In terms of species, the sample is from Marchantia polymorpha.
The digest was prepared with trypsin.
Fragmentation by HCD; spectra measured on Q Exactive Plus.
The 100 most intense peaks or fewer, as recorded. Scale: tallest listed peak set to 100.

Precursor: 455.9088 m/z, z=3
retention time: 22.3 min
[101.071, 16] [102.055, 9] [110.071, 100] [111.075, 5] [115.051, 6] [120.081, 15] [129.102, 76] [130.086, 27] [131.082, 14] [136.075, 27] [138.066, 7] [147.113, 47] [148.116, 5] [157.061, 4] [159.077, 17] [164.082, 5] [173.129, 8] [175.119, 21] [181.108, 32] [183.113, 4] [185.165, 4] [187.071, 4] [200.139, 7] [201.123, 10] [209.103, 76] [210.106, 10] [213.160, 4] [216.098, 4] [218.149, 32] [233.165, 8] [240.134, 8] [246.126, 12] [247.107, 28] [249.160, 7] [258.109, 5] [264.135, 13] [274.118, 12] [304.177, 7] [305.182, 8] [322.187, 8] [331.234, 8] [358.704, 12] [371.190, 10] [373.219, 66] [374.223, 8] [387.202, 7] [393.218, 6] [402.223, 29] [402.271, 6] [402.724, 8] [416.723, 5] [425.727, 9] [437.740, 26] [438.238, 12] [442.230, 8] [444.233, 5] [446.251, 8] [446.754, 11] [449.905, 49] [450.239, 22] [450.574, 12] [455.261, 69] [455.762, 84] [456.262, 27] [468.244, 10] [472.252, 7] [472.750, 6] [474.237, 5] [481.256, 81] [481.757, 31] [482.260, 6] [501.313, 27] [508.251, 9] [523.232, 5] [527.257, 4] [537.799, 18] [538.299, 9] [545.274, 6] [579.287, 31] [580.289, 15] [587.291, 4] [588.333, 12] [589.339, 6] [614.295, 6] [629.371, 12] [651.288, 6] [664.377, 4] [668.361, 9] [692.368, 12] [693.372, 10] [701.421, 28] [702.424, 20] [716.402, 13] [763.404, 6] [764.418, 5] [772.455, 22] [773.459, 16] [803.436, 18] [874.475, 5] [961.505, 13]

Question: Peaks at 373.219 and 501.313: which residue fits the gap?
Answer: Difference 128.094, in line with lysine (K) (residue mass 128.095).

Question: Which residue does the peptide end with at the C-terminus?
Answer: Arginine (R).

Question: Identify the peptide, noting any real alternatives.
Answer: QYISASSQKPTR
Confidence: 0.99

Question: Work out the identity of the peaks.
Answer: 175.119 = y1+, 373.219 = y3+, 501.313 = y4+, 629.371 = y5+, 716.402 = y6+, 358.704 = y6++, 803.436 = y7+, 402.223 = y7++, 874.475 = y8+, 437.740 = y8++, 961.505 = y9+, 481.256 = y9++, 537.799 = y10++, 393.218 = y7-H2O++, 472.252 = y9-H2O++, 274.118 = b2-H2O+, 387.202 = b3-H2O+, 474.237 = b4-H2O+, 545.274 = b5-H2O+, 101.071 = a1+, 264.135 = a2+, 449.905 = parent-H2O+++, 455.261 = internal QKPT, 136.075 = immonium Y, 374.223 = y3+ isotope, 402.724 = y7++ isotope, 438.238 = y8++ isotope, 450.239 = parent-H2O+++ isotope, 450.574 = parent-H2O+++ 2nd isotope, 456.262 = internal QKPT isotope, 472.750 = y9-H2O++ isotope, 481.757 = y9++ isotope, 482.260 = y9++ 2nd isotope, 538.299 = y10++ isotope
Further peaks fit a co-eluting peptide: HAIGEALAK/2 at m/z 455.26, with 147.113 = y1+, 209.103 = b2+, 218.149 = y2+, 322.187 = b3+, 331.234 = y3+, 402.271 = y4+, 508.251 = b5+, 579.287 = b6+, 588.333 = y6+, 692.368 = b7+, 701.421 = y7+, 763.404 = b8+, 772.455 = y8+